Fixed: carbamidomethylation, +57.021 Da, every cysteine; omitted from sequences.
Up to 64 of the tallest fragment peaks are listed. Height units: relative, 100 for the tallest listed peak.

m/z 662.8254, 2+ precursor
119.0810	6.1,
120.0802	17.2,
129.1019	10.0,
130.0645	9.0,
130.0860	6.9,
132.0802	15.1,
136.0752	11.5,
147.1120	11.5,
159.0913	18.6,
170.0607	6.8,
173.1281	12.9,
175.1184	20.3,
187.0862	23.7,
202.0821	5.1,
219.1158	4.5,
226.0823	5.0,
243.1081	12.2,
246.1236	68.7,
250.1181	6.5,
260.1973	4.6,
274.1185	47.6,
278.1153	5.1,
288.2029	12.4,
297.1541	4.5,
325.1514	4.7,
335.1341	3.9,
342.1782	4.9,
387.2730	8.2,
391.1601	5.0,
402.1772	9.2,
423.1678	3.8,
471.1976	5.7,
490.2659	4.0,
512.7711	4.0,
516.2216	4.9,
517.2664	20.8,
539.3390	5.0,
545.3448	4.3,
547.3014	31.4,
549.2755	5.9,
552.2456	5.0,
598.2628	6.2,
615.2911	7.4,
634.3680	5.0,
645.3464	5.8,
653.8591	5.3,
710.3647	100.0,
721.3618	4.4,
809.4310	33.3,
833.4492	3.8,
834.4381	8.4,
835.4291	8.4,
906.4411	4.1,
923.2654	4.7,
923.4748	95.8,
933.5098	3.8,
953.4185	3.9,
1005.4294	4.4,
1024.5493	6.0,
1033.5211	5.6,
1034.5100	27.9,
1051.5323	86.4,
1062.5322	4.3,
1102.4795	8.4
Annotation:
  175.12 y(1) +R
  288.20 y(2) +L
  387.27 y(3) +V
  547.30 y(4) +C
  710.36 y(5) +Y
  809.43 y(6) +V
  923.47 y(7) +N
  1051.53 y(8) +Q
  274.12 b(2) +SW
  402.18 b(3) +Q
  516.22 b(4) +N
  615.29 b(5) +V
  906.44 y(7)-17
  1034.51 y(8)-17
  598.26 b(5)-17
  246.12 a(2)
  243.11 internal QN
  342.18 internal QNV
  423.17 internal VYC
  136.08 Y immonium
  159.09 W immonium
First choice: SWQNVYCVLR 0.99
Calculated mass: 1323.6394 Da
Mass error: -2.4 ppm
Matched intensity: 67%
Bonds covered: 8 of 9
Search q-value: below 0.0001
Species: Homo sapiens

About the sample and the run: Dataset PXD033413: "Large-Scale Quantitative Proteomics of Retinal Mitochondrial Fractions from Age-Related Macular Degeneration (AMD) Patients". The sample analysed here came from Homo sapiens. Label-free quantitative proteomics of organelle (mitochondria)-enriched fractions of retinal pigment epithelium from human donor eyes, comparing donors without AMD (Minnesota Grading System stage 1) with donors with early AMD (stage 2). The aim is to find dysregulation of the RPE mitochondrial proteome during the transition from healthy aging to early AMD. Enzymatic digestion was performed using trypsin. Instrument: Orbitrap Fusion Lumos.